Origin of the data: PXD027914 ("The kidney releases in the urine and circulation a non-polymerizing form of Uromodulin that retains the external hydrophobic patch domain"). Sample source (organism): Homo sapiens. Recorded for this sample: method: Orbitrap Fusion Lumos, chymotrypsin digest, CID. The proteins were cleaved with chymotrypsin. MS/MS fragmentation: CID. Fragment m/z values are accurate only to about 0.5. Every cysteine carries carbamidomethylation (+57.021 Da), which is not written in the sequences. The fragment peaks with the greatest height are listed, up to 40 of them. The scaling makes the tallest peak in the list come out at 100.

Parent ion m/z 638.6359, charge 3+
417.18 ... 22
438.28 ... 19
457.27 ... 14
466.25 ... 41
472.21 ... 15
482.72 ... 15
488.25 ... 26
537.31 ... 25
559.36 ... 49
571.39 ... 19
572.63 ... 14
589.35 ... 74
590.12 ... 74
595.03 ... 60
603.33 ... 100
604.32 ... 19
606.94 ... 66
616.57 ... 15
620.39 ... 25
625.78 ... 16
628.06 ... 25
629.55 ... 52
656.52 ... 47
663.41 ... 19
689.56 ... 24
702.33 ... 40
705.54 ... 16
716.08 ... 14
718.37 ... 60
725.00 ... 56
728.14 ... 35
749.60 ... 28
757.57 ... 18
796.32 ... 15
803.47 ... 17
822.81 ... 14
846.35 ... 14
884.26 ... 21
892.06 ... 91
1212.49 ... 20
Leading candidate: [-17.0265]-QGTPVAQMTEDAVDAERL 99%
Modified residues: cyclisation to pyroglutamate on the N-terminus
Chemical formula: C79H128N22O31S
Theoretical neutral mass: 1912.8837 Da
Mass error: +1.2 ppm
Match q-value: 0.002
Source protein: Complement C3 (C3, P01024)
Organism: Homo sapiens
Observed mass: 1912.886 Da
Residues the ladder does not order: Q1-T3, P4-V5, T9-D11, E16-R17
Peak identities: y3 = 417.18 | b5 = 466.25 | y4 = 488.25 | b6 = 537.31 | b11++ = 571.39 | y5 = 603.33 | y5 13C = 604.32 | b12++ = 606.94 | y11++ = 625.78 | b13++ = 656.52 | y12++ = 689.56 | y6 = 702.33 | y13++ = 725.00 | b15++ = 749.60 | b8 = 796.32 | y15++ = 822.81 | b17++ = 892.06 | b12 = 1212.49